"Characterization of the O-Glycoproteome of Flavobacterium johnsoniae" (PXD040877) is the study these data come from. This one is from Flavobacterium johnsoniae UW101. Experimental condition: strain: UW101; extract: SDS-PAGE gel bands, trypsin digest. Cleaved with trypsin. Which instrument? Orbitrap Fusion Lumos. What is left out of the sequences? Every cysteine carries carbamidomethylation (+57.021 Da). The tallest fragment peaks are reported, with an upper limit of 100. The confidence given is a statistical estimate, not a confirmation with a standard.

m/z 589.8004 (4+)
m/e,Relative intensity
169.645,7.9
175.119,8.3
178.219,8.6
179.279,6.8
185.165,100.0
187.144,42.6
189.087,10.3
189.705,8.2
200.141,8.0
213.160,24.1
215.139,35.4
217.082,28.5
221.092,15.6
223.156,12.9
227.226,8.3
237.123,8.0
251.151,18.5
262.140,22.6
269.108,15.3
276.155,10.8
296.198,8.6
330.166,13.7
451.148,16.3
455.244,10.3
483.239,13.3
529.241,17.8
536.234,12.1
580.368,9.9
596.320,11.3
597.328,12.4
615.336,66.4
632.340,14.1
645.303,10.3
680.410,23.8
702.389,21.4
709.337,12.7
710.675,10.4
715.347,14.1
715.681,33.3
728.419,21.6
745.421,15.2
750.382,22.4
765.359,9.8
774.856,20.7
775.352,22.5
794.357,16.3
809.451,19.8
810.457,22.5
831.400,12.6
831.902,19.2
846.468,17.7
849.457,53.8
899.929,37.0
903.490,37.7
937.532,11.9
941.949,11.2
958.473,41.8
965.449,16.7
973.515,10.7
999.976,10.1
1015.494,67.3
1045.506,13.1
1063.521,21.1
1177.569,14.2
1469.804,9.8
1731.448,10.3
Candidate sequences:
1) IVTLMHINQENCGTLVRDDK: 0.99
PTMs: only the fixed ones
Elemental formula: C98H166N30O33S2
Calculated monoisotopic mass: 2355.1675 Da
Mass error: +2.1 ppm
Explained intensity: 37%
Bond coverage: 13 of 19
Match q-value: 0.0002
Source protein: Uncharacterized protein (Fjoh_4600, A5FB20)
Protein positions: 100-119
Order not fixed by the main ion series: I1-V2, T3-L4, N8-E10, V16-R17, D19-K20
Peak labels:
185.165 → a2
903.490 → y8
899.929 → y15++
715.681 → y18+++ isotope
213.160 → b2
262.140 → y2
775.352 → y13++ isotope
1063.521 → y9
774.856 → y13++
831.902 → y14++ isotope
846.468 → y7
965.449 → y16++
745.421 → y6
1177.569 → y10
632.340 → y5
715.347 → y18+++
483.239 → internal TLMH
1045.506 → y9-H2O
831.400 → y14++
189.087 → y3++
296.198 → b3-H2O